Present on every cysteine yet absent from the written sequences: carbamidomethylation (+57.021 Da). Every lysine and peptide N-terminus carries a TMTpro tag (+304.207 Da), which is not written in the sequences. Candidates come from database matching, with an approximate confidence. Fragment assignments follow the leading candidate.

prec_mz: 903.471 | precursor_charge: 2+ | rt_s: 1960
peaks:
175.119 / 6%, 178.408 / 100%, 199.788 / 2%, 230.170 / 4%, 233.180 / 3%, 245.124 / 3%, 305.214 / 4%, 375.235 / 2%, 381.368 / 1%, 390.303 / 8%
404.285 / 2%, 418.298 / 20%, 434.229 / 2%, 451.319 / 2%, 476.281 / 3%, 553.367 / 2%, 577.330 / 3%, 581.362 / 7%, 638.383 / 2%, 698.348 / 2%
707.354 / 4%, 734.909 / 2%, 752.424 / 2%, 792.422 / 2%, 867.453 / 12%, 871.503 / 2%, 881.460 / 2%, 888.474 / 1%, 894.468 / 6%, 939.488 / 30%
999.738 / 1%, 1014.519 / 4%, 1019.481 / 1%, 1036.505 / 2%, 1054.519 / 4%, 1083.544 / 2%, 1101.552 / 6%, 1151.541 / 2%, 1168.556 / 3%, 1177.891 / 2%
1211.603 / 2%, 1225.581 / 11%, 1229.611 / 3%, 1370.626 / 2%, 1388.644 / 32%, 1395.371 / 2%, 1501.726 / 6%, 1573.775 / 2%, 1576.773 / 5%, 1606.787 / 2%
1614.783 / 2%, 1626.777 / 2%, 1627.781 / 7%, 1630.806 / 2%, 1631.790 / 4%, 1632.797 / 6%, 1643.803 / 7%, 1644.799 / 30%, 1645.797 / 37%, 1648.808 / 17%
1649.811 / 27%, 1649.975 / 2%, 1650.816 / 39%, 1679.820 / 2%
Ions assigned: y1 = 175.119, y3 = 375.235, y4 = 476.281, y5 = 577.330, y7 = 792.422, y8 = 939.488, y9 = 1054.519, y10 = 1168.556, y11 = 1225.581, y12 = 1388.644, b1 = 418.298, b2 = 581.362, b3 = 638.383, b4 = 752.424, b5 = 867.453, b6 = 1014.519, b7 = 1101.552, b8 = 1229.611, y2-NH3 = 245.124, y9-H2O = 1036.505, y10-NH3 = 1151.541, y12-H2O = 1370.626, b7-H2O = 1083.544, b8-H2O = 1211.603, b12-NH3 = 1614.783, a1 = 390.303, a2 = 553.367, precursor-H2O++ = 894.468, intact tag = 305.214
Hits:
* LYGNDFSQTTISR, almost certain
Modifications: only the fixed ones
Chemical formula: C73[13C]7H125N19[15N]2O26
Backbone bonds with an ion: 11 of 12
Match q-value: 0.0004
Residues whose order the peaks leave open: I11-S12

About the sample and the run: The sample analysed here came from Homo sapiens. Recorded for this sample: strain: HCT116; material: cell lysate; extract: soluble fraction after 48-58 °C heat gradient; multiplexed treatments: water control, O-acetyl-ADP-ribose, ADP-ribose, nicotinamide, NAD, AMP (1 mM each). Proteins were digested with trypsin. The measurements used Orbitrap Fusion Lumos as the mass spectrometer and HCD for fragmentation.